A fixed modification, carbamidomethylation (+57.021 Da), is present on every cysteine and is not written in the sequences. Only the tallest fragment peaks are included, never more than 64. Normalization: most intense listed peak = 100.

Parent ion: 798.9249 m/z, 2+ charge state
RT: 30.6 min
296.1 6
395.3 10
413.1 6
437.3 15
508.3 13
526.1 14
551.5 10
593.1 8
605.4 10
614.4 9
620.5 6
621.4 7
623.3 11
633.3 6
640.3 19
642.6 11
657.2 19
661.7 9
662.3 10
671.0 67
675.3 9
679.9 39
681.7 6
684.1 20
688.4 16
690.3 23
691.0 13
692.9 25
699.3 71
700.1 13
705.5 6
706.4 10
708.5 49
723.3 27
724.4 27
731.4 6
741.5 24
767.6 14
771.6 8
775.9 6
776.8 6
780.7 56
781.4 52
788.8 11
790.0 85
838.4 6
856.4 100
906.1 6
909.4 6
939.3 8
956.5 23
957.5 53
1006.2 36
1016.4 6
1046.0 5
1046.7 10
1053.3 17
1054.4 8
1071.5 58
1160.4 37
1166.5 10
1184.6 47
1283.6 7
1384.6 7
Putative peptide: VLTVLNTPAHNPTGY - 0.99
Mods: none | Chemical formula: C72H113N19O22 | Theoretical neutral mass: 1595.8308 Da | Precursor error: +2.8 ppm | Share of listed intensity explained: 49% | Neutral mass: 1595.835 Da | Cleavage: one end was not made by the enzyme
Peak assignments:
mz,ion
437.3,y_4
688.4,y_6
856.4,y_8
957.5,y_9
1071.5,y_10
1184.6,y_11
593.1,y_11++
1283.6,y_12
642.6,y_12++
1384.6,y_13
692.9,y_13++
640.3,b_6
741.5,b_7
909.4,b_9
1046.7,b_10
679.9,b_13++
708.5,b_14++
939.3,y_9-H2O
1166.5,y_11-H2O
633.3,y_12-H2O++
684.1,y_13-H2O++
296.1,b_3-H2O
395.3,b_4-H2O
508.3,b_5-H2O
623.3,b_6-NH3
790.0,p-H2O++

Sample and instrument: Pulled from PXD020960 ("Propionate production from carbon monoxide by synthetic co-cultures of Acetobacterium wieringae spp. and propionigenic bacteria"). The study covers Acetobacterium wieringae and Anaerotignum neopropionicum DSM 3847. The proteins underwent trypsin digestion. The peptide ions were fragmented by CID; the mass spectrometer was LTQ Orbitrap. Fragments were measured at unit resolution, so match them within 0.5 m/z.